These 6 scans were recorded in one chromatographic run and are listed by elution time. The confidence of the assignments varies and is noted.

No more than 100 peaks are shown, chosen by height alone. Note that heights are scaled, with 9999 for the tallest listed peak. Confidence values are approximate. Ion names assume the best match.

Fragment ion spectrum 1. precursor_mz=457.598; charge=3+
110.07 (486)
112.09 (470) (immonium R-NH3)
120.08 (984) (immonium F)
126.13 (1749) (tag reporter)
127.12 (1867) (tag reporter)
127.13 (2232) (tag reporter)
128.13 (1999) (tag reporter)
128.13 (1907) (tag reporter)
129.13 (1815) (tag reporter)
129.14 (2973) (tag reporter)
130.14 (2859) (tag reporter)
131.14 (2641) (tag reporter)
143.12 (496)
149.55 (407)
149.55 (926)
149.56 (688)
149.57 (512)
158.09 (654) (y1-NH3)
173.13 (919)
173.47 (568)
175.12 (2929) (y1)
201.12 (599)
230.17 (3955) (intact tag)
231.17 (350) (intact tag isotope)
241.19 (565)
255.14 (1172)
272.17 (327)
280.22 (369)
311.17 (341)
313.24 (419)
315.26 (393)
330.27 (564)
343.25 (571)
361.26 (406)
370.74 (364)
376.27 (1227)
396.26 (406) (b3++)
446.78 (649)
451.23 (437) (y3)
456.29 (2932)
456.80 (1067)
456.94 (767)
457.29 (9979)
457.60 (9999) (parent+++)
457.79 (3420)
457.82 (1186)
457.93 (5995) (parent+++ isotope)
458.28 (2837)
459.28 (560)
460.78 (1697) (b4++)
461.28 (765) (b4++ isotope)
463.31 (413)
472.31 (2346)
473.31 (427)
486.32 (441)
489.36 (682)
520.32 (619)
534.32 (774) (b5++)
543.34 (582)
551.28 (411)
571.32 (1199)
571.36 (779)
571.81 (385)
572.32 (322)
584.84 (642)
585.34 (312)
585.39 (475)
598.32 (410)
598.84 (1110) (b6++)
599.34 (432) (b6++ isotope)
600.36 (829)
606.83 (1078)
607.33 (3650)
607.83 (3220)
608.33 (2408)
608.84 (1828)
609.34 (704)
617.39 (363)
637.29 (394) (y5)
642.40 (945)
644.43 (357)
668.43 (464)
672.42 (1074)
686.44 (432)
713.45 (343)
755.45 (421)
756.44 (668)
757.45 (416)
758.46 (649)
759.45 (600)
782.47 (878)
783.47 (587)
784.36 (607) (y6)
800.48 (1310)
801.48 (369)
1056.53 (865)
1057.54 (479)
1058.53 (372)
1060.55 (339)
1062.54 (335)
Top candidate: [TMT6plex]-K[TMT6plex]FGEFER - probable, 85%; another sequence or form - unlikely, 15%
Mods: a TMT 6/10/11-plex tag on the N-terminus and a TMT 6/10/11-plex tag on K1
Calculated monoisotopic mass: 1369.7760 Da
Measured neutral mass: 1369.772 Da
Order taken from the database: none

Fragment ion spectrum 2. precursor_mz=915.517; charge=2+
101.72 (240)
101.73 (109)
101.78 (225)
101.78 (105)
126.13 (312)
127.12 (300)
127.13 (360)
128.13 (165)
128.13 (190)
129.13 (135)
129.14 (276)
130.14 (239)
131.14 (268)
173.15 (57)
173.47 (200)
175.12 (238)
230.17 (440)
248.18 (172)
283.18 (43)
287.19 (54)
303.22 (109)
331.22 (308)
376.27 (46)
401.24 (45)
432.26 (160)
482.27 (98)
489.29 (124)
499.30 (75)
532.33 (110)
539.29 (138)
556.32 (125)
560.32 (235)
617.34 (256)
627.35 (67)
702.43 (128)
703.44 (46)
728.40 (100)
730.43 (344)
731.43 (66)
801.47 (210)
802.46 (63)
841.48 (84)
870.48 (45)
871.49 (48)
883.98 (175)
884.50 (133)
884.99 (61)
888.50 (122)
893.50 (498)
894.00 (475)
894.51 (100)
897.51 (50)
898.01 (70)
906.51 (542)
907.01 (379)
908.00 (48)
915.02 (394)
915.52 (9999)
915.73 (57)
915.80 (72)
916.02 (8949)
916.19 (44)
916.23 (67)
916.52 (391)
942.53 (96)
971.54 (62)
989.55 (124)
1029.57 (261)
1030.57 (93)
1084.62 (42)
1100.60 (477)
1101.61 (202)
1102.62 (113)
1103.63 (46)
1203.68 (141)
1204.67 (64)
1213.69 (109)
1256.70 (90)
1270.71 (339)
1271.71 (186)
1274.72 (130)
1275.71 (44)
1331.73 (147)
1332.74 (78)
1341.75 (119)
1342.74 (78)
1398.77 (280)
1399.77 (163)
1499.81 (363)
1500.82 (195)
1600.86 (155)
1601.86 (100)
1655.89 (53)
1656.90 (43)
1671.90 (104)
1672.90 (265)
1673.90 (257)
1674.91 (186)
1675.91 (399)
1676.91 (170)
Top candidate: unidentified
Measured neutral mass: 1829.019 Da

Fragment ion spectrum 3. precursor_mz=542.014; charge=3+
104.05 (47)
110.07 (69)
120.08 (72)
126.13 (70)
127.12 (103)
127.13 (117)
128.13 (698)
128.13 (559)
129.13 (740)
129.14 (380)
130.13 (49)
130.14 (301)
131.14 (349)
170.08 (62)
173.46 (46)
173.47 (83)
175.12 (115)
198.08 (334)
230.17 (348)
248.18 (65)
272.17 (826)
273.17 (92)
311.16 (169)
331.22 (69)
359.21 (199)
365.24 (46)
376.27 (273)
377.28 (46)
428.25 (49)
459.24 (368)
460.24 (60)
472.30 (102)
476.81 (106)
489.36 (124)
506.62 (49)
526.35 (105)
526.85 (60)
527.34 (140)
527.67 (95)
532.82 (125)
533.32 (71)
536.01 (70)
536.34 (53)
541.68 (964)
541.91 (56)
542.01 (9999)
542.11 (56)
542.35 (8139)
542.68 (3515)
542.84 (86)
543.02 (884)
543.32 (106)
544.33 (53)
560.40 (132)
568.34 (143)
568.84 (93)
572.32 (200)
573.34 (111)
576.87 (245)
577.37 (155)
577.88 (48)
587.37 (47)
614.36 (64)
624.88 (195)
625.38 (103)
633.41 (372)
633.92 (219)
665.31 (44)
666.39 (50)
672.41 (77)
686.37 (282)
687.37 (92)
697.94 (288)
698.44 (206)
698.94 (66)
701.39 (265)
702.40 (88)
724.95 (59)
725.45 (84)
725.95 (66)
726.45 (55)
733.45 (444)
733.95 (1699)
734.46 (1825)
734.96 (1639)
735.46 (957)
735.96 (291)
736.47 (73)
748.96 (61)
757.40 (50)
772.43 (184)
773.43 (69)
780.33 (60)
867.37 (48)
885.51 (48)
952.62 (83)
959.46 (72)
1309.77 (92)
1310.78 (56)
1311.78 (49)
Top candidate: none found
Measured neutral mass: 1623.020 Da

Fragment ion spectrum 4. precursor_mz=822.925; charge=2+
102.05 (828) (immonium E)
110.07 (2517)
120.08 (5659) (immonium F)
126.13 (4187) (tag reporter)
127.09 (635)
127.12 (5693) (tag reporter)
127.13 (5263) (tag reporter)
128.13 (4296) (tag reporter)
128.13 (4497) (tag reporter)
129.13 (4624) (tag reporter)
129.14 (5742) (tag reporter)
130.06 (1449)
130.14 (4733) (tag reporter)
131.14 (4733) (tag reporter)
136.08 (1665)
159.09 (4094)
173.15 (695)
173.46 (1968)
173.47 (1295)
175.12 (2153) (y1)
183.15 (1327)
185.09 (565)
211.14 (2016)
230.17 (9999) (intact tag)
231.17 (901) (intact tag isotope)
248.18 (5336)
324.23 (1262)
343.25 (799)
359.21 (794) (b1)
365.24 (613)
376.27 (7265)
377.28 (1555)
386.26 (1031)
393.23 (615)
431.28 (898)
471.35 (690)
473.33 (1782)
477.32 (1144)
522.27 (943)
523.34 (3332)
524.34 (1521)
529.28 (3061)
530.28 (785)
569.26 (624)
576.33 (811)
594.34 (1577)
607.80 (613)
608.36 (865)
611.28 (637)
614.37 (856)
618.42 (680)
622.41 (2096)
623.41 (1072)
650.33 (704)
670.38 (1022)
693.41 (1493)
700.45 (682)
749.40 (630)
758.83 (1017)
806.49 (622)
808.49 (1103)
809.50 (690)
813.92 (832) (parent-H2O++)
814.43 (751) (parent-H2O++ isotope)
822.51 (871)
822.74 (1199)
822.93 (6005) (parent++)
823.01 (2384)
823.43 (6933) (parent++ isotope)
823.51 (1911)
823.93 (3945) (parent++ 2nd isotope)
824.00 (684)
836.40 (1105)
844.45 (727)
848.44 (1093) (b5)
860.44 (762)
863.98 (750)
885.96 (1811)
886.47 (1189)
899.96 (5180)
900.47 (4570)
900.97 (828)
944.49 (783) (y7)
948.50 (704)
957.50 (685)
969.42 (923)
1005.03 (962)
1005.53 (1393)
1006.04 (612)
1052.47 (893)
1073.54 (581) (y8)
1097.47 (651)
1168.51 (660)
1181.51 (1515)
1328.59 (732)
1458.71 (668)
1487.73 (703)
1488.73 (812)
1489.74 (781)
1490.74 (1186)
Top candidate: [TMT6plex]-ENVEFIQFSFR - unlikely, 30%; another sequence or form - likely, 70%
Measured neutral mass: 1643.835 Da

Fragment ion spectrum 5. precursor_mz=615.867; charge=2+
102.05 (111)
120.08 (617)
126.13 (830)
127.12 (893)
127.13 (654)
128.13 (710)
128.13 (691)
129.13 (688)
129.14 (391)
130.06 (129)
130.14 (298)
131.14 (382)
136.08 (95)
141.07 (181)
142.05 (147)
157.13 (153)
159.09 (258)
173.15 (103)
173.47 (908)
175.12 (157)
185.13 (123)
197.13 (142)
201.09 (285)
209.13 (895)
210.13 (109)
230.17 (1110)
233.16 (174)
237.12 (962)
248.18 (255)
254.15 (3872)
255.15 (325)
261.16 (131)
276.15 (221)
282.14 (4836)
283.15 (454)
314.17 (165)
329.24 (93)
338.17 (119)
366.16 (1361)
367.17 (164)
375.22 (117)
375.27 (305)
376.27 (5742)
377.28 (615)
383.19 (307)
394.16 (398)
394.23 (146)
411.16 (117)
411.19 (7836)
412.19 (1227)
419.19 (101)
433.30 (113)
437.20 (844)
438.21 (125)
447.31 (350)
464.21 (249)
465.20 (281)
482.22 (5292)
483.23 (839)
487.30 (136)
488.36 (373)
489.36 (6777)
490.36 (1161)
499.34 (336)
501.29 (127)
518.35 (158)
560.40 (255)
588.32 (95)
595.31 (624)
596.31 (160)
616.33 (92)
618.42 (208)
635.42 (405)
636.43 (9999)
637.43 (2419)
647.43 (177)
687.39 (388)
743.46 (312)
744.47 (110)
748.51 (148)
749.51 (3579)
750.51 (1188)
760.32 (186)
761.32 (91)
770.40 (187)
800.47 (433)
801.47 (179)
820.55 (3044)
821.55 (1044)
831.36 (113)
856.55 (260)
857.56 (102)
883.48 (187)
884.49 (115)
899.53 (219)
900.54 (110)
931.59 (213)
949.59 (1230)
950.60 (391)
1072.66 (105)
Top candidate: none found
Measured neutral mass: 1229.719 Da

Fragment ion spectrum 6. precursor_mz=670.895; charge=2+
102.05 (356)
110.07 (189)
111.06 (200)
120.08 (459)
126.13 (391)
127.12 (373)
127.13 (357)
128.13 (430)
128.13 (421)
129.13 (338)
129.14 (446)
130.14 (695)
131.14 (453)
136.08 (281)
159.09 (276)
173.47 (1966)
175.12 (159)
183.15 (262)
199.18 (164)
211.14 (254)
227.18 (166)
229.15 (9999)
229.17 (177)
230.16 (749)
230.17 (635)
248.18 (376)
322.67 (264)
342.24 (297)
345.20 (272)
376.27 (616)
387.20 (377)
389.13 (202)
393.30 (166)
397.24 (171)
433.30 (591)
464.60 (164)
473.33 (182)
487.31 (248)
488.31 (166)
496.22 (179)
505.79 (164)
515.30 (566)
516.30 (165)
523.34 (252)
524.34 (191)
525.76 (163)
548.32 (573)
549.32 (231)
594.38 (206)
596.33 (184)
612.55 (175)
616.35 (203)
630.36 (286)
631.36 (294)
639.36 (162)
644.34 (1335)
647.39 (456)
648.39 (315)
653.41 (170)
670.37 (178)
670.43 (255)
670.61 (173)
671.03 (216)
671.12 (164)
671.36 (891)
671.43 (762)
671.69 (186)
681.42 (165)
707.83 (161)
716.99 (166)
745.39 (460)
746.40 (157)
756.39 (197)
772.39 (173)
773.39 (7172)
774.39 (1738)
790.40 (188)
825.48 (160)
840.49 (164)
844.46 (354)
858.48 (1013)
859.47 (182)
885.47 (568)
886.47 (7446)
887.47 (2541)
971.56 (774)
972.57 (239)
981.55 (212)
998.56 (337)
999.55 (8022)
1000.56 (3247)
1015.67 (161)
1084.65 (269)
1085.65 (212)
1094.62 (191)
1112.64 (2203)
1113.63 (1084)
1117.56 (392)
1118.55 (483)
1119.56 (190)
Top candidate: no peptide assigned
Measured neutral mass: 1339.775 Da

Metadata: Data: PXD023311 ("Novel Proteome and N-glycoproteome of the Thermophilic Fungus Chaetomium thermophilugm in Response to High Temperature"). The sample material stems from Thermochaetoides thermophila. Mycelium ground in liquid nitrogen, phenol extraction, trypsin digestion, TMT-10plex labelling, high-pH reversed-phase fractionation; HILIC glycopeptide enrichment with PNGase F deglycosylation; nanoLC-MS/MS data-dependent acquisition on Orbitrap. Conditions of this sample: strain: CGMCC 3.17990; material: mycelium; medium: CCM medium; time: 3 days growth; temperature: 30, 50 and 55 °C mixed in one TMT set; fraction: 7. Protease: trypsin. Recorded with HCD fragmentation (instrument: Q Exactive Plus).